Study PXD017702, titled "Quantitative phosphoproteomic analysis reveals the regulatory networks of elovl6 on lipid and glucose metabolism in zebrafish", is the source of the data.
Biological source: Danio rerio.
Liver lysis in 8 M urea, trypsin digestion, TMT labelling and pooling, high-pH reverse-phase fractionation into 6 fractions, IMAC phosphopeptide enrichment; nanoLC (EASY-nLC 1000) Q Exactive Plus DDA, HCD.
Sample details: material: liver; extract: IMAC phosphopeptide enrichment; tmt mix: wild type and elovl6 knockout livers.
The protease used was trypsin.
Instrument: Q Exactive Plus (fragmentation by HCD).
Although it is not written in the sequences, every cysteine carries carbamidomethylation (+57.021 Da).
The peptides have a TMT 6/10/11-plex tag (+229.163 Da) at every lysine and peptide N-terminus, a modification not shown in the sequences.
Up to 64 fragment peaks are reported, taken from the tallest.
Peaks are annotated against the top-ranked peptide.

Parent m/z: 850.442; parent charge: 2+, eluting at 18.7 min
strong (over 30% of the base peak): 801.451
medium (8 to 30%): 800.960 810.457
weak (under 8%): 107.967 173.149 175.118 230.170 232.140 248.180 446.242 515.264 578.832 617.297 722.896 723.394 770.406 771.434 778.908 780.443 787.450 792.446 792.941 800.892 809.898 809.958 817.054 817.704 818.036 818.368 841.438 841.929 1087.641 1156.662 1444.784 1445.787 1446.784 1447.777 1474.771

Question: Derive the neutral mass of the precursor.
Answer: The value is 1698.869 Da, the product of (m/z − 1.00728) and 2.

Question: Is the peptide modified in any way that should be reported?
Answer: Yes. Modification list: phosphorylation on S3.

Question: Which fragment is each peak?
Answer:
175.118 y1
232.140 y2
617.297 y6
1087.641 y8
446.242 b2
1156.662 y9-H3PO4
578.832 y9-H3PO4++
515.264 b3-H3PO4
801.451 precursor-H3PO4++
841.438 precursor-H2O++
841.929 precursor-NH3++
230.170 cleaved tag

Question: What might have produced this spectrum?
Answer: {"SES[Phospho]LKAQGEGR": "confident"}

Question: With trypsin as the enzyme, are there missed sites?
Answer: 1, namely after K5.

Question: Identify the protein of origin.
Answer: Rho guanine nucleotide exchange factor 11 isoform X1 (arhgef11, A0AC58FZK2), residues 632 to 642.

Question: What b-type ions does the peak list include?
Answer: b2.